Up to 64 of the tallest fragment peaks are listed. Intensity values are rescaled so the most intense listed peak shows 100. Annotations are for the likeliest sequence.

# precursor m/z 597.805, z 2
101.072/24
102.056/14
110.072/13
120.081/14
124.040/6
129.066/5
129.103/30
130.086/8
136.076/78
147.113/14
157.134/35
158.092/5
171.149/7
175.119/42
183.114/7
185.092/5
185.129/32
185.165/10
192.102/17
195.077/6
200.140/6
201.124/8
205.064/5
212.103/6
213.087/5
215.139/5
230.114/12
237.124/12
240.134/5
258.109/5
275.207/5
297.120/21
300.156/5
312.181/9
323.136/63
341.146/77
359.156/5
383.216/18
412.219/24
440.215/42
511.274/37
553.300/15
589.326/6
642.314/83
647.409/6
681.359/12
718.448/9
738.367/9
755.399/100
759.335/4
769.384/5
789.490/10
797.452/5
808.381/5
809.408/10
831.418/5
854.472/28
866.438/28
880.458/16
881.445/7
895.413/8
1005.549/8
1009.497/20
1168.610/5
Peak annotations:
175.12,y1
312.18,y2
383.22,y3
511.27,y4
642.31,y5
755.40,y6
854.47,y7
213.09,b2
341.15,b3
440.22,b4
553.30,b5
158.09,y1-NH3
738.37,y6-NH3
195.08,b2-H2O
323.14,b3-H2O
185.09,a2
412.22,a4
212.10,internal-TQ-H2O
230.11,internal-TQ
101.07,imm(Q)
110.07,imm(H)
Matches:
* [-17.0265]-QTQVLMQAHR - 0.99
PTMs: cyclisation to pyroglutamate on the N-terminus | Theoretical neutral mass: 1193.5975 Da | Share of listed intensity explained: 54% | Cleavages seen: 8 of 9 | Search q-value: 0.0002 | Taxon: Trypanosoma brucei | Observed mass: 1193.595 Da | Residues whose order the peaks leave open: Q1-T2

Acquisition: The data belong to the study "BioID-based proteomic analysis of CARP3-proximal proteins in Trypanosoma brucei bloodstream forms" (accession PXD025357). The specimen is from Trypanosoma brucei. Conditions of this sample: material: cells; time: bloodstream form. Enzyme: trypsin. The measurements were made on Q Exactive. Note that fragments of known charge are reported as if singly charged.